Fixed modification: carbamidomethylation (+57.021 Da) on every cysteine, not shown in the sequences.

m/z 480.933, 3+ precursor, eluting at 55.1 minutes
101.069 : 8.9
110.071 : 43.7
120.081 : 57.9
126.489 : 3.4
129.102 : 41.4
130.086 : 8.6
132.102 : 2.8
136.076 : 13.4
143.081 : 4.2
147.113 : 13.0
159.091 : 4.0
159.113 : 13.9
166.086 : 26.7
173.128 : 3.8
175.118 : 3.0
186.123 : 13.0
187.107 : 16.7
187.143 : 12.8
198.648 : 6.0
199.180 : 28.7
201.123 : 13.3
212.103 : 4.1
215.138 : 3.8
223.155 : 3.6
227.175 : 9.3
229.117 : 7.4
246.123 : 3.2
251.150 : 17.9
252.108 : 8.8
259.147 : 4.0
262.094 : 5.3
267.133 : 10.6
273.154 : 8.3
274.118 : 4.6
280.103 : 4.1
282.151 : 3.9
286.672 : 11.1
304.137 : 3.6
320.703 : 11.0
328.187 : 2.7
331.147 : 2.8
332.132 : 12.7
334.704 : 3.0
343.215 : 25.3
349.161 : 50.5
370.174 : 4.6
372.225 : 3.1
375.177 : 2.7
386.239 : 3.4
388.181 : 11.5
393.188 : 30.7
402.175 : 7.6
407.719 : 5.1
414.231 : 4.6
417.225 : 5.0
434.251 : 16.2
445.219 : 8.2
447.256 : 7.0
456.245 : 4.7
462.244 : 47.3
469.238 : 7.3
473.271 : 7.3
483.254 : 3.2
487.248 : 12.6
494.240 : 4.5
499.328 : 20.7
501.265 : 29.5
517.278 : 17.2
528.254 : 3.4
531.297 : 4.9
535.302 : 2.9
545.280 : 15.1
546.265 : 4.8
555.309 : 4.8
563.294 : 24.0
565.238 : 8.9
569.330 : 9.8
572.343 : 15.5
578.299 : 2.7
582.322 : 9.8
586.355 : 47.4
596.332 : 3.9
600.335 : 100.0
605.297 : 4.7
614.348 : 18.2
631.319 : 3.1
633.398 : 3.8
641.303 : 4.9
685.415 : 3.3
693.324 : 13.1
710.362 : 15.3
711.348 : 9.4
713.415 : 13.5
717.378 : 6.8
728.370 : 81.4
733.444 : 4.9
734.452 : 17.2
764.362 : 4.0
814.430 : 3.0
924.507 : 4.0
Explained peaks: 166.086 y1 +F | 267.133 y2 +T | 517.278 y4 +HL | 631.319 y5 +N | 728.370 y6 +P | 187.107 b2 +VS | 372.225 b4 +GK | 487.248 b5 +D | 600.335 b6 +L | 713.415 b7 +I | 924.507 b9 +PN | 531.297 b10^2+ +H | 710.362 y6-H2O | 711.348 y6-NH3 | 469.238 b5-H2O | 582.322 b6-H2O | 159.113 a2 | 273.154 int. SGK | 349.161 int. PNH | 388.181 int. SGKD | 414.231 int. GKDL | 462.244 int. IPNH | 563.294 int. PNHLT | 110.071 imm. H | 120.081 imm. F
Match: VSGKDLIPNHLTF (confidence 0.99)
PTMs: none
Theoretical neutral mass: 1439.7773 Da
Bond coverage: 10 of 12
Stretches of unproven order: V1-S2, G3-K4

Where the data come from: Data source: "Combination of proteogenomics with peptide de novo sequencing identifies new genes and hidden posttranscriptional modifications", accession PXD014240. In terms of species, the sample is from Sordaria macrospora. Peptides were produced with trypsin as the protease.